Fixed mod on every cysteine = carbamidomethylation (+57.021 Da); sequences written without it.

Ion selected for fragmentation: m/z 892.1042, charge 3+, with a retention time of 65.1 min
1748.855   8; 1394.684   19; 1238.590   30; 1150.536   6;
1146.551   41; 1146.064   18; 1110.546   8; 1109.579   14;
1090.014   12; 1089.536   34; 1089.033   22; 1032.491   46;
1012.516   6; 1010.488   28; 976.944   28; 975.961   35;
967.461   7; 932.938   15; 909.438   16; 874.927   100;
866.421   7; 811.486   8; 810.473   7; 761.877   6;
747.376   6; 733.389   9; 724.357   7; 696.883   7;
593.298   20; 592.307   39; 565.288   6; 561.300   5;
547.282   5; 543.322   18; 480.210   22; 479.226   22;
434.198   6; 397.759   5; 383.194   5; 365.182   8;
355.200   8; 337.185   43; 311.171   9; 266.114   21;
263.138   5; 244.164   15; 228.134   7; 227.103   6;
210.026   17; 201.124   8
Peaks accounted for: {"201.124": "internal LS", "227.103": "internal PE", "228.134": "internal NL", "266.114": "b3-H2O", "311.171": "internal PVN", "355.200": "a4", "365.182": "b4-H2O", "383.194": "b4", "479.226": "b5-H2O", "480.210": "b5-NH3", "561.300": "y4", "592.307": "b6-H2O", "593.298": "b6-NH3", "724.357": "y5", "761.877": "y13²⁺", "866.421": "y15-NH3²⁺", "874.927": "y15²⁺", "909.438": "y7", "967.461": "y17-NH3²⁺", "975.961": "y17²⁺", "1010.488": "y8", "1032.491": "y18²⁺", "1089.033": "y19²⁺", "1089.536": "y19²⁺ isotope", "1109.579": "y9", "1146.064": "y20²⁺", "1238.590": "y10", "1394.684": "y12", "1748.855": "y15"}
Putative peptide: Q[Deamidated]GPVNLLSDPEQGVEVTGQYEREK at M+1 [weak, 60%]; or QGPVN[Deamidated]LLSDPEQGVEVTGQYEREK at M+1 [very weak, 30%]
Protein match: Inter-alpha-trypsin inhibitor heavy chain H4 (ITIH4, Q14624)
Location: 754-777
Organism: Homo sapiens
Observed mass: 2673.291 Da (M+1 peak)

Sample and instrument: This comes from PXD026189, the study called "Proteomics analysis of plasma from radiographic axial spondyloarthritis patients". Organism: Homo sapiens. Recorded for this sample: material: depleted plasma; time: baseline; treatment: none (pre-treatment); clinical group: axial spondyloarthritis, non-responder. The protein sample was treated with trypsin for digestion. The peptides were measured on Q Exactive HF.